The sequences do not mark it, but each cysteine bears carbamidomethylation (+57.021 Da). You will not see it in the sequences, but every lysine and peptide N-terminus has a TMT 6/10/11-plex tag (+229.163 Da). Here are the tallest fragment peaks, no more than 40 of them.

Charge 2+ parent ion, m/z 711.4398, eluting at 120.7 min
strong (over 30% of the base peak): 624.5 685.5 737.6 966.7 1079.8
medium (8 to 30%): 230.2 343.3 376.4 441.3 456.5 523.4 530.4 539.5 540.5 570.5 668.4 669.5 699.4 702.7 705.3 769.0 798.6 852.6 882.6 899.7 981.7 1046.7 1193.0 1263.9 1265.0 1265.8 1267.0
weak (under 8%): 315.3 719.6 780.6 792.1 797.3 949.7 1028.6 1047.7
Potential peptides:
* LINDITFK, confident, 99%
Mods: only the fixed ones; Elemental formula: C61[13C]8H114N12[15N]2O17; Matched intensity: 70%; Bond coverage: 7 of 7; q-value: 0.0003; Protein match: Apolipoprotein B-100 (Apob, E9Q414); Residues: 4195-4202
Marked peaks: b4+ = 685.5, y4+ = 737.6, y7+ = 1079.8, y6+ = 966.7, y3+ = 624.5, precursor-H2O++ = 702.7, b1+ = 343.3, y1+ = 376.4, b5+ = 798.6, b2+ = 456.5, b6+ = 899.7, y2+ = 523.4, y5+ = 852.6, b4-NH3+ = 668.4, b6-NH3+ = 882.6, b7+ = 1046.7, b3+ = 570.5, y4-H2O+ = 719.6, b7+ iso1 = 1047.7, a1+ = 315.3, y6-NH3+ = 949.7, b7-H2O+ = 1028.6, b5-H2O+ = 780.6

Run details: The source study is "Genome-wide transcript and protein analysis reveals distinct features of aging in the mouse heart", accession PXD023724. The biological source of the sample is Mus musculus. Experimental condition: strain: Diversity Outbred; material: heart; mixed in run: 10 mice of ages 6, 12 and 18 months, both sexes. The sample was digested using trypsin. Fragmentation was carried out by CID, with Orbitrap Fusion as the instrument. MS2 resolution: low (0.5 m/z tolerance).